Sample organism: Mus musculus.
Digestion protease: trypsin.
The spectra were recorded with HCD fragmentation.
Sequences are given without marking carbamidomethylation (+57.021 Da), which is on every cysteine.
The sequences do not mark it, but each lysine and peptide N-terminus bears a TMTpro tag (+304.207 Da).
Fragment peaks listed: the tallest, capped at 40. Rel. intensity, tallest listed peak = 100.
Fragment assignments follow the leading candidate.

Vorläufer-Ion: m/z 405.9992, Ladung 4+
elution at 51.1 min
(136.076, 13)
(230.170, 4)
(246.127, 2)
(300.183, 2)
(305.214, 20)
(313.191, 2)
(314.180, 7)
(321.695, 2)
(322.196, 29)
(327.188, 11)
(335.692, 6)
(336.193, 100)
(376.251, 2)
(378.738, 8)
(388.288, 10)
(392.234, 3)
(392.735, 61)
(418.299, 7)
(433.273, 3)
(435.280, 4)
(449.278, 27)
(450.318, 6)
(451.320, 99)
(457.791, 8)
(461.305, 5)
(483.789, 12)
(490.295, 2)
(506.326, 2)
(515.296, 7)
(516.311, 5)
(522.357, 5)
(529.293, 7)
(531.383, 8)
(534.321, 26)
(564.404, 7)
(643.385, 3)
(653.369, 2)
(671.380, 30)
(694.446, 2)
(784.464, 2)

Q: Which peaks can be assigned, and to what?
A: 336.193 is b4++, 451.320 is y1, 392.735 is b5++, 671.380 is b4, 449.278 is b6++, 534.321 is b3, 305.214 is tag ion, 327.188 is b4-H2O++, 564.404 is y2, 529.293 is b7++, 516.311 is b3-H2O, 643.385 is a4, 433.273 is b2, 784.464 is b5, 376.251 is b1, 506.326 is a3, 653.369 is b4-H2O

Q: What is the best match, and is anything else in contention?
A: AGTHILCIK - 99%

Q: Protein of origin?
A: Pyruvate carboxylase, mitochondrial (Pc, Q05920), residues 733 to 741; the same sequence is also encoded elsewhere (other genes: 1).

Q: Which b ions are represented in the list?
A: b1, b2, b3, b4, b5, b6 and b7.